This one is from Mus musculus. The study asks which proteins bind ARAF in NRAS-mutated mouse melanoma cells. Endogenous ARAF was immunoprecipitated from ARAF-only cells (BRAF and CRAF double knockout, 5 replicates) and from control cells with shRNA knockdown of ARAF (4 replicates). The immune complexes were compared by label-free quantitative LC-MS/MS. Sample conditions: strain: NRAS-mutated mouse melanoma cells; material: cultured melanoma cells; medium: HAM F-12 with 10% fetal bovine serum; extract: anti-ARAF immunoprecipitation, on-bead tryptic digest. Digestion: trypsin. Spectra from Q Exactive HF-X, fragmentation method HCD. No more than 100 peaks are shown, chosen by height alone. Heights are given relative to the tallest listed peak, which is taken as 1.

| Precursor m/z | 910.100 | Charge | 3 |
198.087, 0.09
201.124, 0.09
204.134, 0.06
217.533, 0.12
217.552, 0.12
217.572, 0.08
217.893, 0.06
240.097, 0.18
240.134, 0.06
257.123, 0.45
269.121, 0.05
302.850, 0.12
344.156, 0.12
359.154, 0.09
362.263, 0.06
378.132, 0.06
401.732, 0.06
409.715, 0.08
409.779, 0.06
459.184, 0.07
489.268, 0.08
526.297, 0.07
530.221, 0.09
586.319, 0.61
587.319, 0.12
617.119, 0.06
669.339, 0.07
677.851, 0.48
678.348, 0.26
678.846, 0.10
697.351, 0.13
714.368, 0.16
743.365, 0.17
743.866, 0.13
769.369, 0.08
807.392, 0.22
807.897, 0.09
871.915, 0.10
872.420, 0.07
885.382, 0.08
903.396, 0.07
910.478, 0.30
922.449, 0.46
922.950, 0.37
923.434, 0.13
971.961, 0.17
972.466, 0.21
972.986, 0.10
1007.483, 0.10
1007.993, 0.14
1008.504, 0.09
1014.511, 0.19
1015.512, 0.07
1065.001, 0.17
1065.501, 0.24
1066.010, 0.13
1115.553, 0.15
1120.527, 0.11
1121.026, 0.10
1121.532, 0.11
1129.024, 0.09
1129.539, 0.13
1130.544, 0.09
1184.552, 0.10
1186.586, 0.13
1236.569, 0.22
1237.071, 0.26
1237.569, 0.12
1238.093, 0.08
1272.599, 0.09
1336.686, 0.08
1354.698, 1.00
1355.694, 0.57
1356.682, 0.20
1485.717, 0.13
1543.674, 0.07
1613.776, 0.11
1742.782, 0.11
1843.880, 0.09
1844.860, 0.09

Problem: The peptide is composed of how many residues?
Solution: Its length is 28 residues.

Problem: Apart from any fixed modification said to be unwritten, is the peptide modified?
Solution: No, none to report.

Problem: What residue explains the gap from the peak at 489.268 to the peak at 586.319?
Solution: Observed 97.051, residue mass 97.053, matched to proline (P).

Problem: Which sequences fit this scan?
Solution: NAASQQDAVTEGAMPAATGKDQPPSTGK (confidence 99%)

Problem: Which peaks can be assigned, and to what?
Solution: 204.134: y2+, 240.097: b3-NH3+, 240.134: int. PAA, 257.123: b3+, 344.156: b4+, 359.154: int. TEGA, 489.268: y5+, 526.297: int. PAATGK, 586.319: y6+, 587.319: y6+ isotope, 669.339: y14-NH3++, 677.851: y14++, 678.348: y14++ isotope, 678.846: y14++ 2nd isotope, 697.351: y7-NH3+, 714.368: y7+, 743.365: y15++, 743.866: y15++ isotope, 807.392: y17++, 807.897: y17++ isotope, 871.915: y18++, 872.420: y18++ isotope, 885.382: b9+, 922.449: y19++, 922.950: y19++ isotope, 971.961: y20++, 972.466: y20++ isotope, 1007.483: y21++, 1007.993: y21++ isotope, 1014.511: y10+, 1015.512: y10+ isotope, 1065.001: y22++, 1065.501: y22++ isotope, 1066.010: y22++ 2nd isotope, 1115.553: y11+, 1120.527: b23++, 1121.026: b23++ isotope, 1121.532: b23++ 2nd isotope, 1129.024: y23++, 1184.552: y24-NH3++, 1186.586: y12+, 1236.569: y25++, 1237.071: y25++ isotope, 1237.569: y25++ 2nd isotope, 1336.686: y14-H2O+, 1354.698: y14+, 1355.694: y14+ isotope, 1485.717: y15+, 1613.776: y17+, 1843.880: y19+